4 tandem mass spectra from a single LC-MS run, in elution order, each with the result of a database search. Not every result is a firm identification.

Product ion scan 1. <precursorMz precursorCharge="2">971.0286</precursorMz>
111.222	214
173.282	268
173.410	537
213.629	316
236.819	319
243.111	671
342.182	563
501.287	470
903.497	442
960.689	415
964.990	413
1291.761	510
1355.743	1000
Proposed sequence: NQVAATPILEALAM(+15.99)PQTR selected as M+1
Probability correct: 60%
Other candidates: other (confidence 40%)
Neutral mass: 1940.043 Da (M+1 peak)
Peak assignments: 243.111 [b2], 342.182 [b3], 501.287 [y4], 1355.743 [y12]

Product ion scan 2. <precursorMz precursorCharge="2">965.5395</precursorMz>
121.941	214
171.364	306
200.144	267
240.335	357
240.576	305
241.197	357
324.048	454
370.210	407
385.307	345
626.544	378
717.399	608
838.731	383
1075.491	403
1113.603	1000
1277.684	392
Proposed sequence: NIAALGIYPAIDPLASSSR selected as M+1
Probability correct: 60%
Other candidates: other (confidence 40%)
Neutral mass: 1929.064 Da (M+1 peak)
Peak assignments: 370.210 [b4], 717.399 [y7], 1113.603 [y11]

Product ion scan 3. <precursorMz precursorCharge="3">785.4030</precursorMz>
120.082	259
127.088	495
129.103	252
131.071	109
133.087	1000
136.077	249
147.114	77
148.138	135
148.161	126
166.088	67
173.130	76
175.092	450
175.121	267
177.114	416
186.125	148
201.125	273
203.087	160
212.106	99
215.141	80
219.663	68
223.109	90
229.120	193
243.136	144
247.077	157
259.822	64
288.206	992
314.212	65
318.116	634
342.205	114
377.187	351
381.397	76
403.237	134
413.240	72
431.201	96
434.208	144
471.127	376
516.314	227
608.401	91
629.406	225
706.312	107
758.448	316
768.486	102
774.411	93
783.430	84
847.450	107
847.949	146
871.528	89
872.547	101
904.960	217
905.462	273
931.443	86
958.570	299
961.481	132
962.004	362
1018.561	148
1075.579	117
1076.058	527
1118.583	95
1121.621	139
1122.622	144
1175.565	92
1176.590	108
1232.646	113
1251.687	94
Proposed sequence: AMDLLDEEGKEYSIELIDLR selected as M+2
Probability correct: 99%
Other candidates: none
Molecular formula: C102H166N24O37S
Neutral mass: 2353.187 Da (M+2 peak)
Peak assignments: 136.077 [imm Y], 175.092 [a2], 175.121 [y1], 203.087 [b2], 288.206 [y2], 318.116 [b3], 342.205 [internal-DLL], 403.237 [y3], 431.201 [b4], 516.314 [y4], 629.406 [y5], 758.448 [y6], 774.411 [y13-NH3²⁺], 847.450 [y14²⁺], 847.949 [y14²⁺ iso1], 871.528 [y7], 904.960 [y15²⁺], 905.462 [y15²⁺ iso1], 958.570 [y8], 1121.621 [y9], 1122.622 [y9 iso1]

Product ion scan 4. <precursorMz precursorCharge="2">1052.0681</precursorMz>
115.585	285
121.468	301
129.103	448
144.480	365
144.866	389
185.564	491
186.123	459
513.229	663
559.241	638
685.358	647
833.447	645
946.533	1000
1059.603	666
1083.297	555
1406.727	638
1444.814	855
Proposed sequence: GASVEDVANTVLITALQSEGK selected as M+1
Probability correct: 90%
Other candidates: none
Molecular formula: C89H152N24O34
Neutral mass: 2102.122 Da (M+1 peak)
Peak assignments: 129.103 [y1-H2O], 559.241 [b6], 833.447 [y8], 946.533 [y9], 1059.603 [y10], 1444.814 [y14]

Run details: Protease used: trypsin. Measured on Orbitrap Fusion (HCD).